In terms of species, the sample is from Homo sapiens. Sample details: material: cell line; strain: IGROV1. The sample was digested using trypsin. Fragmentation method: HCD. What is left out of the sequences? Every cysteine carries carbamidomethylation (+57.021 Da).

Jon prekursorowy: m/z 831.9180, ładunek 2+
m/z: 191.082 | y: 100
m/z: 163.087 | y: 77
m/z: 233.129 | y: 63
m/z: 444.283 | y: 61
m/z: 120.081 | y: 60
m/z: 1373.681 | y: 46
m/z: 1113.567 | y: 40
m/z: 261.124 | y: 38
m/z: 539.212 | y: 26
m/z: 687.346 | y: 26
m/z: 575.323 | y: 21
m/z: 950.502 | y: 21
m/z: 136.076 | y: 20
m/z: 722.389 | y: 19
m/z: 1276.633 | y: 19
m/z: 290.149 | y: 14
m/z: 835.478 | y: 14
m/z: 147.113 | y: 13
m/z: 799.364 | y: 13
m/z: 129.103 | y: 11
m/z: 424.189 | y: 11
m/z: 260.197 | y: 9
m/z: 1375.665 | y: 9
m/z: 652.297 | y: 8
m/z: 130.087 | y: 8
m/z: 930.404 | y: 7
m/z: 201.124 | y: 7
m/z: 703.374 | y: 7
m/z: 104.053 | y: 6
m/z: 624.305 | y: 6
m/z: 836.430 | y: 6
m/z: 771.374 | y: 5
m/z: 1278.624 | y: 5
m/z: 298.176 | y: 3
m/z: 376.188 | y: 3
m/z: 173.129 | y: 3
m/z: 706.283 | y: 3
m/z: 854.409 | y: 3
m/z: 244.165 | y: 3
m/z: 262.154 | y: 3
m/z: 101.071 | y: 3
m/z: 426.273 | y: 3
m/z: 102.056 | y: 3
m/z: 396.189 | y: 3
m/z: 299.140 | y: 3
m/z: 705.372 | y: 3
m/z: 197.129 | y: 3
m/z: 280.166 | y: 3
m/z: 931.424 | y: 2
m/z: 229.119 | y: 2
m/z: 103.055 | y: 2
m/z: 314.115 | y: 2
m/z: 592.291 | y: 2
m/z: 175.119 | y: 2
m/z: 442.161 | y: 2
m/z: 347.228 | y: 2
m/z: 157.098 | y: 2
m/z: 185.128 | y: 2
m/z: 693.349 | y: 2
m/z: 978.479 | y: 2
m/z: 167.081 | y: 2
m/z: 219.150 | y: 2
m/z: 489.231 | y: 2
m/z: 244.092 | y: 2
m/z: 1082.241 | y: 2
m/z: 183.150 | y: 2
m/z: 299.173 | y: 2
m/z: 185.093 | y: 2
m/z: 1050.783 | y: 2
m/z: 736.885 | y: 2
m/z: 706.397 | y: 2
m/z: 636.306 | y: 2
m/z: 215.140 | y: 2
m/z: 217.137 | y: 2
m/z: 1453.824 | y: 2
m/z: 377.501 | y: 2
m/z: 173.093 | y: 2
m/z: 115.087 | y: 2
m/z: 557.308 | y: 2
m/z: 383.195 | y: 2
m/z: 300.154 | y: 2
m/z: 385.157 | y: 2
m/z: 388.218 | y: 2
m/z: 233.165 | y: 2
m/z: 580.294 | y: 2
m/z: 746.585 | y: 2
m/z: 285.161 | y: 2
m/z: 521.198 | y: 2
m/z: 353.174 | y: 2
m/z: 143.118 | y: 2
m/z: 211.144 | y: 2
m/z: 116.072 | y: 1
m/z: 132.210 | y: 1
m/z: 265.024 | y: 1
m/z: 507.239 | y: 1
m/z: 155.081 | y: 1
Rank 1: [+43.0058]-FVPYYDLFMPSLK, probability 0.70 or [+43.0058]-FVPYYDIFMPSLK, probability 0.30
The sequence fits with Ile and with Leu.
Measured neutral mass: 1661.821 Da
Assignments for the first candidate:
104.053,imm(M)
120.081,imm(F)
129.103,y1-H2O
130.087,y1-NH3
136.076,imm(Y)
147.113,y1
157.098,int. PS-CO
163.087,a1
167.081,int. PS-H2O
173.129,int. SL-CO
185.093,int. PS
191.082,b1
197.129,int. VP
201.124,int. SL
229.119,int. DL
233.129,int. PY-CO
260.197,y2
261.124,int. PY
262.154,a2
280.166,int. PSL-H2O
290.149,b2
298.176,int. PSL
347.228,y3
376.188,int. DLF
424.189,int. PYY
426.273,y4-H2O
442.161,int. YYD
444.283,y4
539.212,int. PYYD
557.308,y5-H2O
575.323,y5
652.297,int. PYYDL
687.346,y11++
705.372,y6-NH3
722.389,y6
736.885,y12++
799.364,int. PYYDLF
835.478,y7
950.502,y8
1113.567,y9
1276.633,y10
1373.681,y11